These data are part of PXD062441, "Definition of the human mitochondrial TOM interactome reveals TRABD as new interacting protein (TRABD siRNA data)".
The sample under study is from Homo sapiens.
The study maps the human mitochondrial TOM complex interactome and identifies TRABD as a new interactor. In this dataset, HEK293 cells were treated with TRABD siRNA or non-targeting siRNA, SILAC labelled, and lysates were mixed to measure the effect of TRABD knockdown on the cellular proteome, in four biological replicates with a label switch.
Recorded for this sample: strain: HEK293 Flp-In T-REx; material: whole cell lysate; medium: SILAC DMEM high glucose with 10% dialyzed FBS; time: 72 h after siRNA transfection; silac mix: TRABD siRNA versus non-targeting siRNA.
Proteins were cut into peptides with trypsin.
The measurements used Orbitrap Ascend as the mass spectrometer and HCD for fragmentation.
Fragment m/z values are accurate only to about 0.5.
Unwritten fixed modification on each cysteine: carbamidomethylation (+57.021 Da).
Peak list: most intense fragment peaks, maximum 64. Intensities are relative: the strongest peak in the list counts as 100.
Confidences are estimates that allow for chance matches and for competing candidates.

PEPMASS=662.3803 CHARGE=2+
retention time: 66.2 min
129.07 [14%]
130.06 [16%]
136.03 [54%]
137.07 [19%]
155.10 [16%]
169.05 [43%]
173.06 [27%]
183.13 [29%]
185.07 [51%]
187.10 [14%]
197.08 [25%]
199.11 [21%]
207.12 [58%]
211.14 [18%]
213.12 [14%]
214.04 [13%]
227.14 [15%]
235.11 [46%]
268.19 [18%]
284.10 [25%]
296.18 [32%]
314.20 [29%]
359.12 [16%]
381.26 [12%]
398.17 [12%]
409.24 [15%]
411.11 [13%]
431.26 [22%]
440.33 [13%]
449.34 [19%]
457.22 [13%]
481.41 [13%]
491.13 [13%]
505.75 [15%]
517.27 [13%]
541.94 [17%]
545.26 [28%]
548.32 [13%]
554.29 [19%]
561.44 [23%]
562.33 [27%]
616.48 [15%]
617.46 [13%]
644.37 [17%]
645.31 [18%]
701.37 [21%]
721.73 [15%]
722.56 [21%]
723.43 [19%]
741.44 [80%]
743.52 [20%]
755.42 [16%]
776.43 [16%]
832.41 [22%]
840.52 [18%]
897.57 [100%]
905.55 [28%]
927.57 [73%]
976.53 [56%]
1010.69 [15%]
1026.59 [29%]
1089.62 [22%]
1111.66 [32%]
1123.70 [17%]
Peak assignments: y1 +K(+8) at 155.10 | y3 +GF at 359.12 | y4 +W at 545.26 | y5 +V at 644.37 | y6 +P at 741.44 | y7 +V at 840.52 | y8 +S at 927.57 | y9 +V at 1026.59 | y10 +P at 1123.70 | y10 2+ at 562.33 | y2-H2O at 284.10 | b2-H2O at 183.13 | a2 at 173.06
Assignment: SLPVSVPVWGFK(+8)
Match confidence: firm
Next best: -
Matched intensity: 25%
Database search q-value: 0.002
Taxon: Homo sapiens
Order not fixed by the main ion series: S1-L2, G10-F11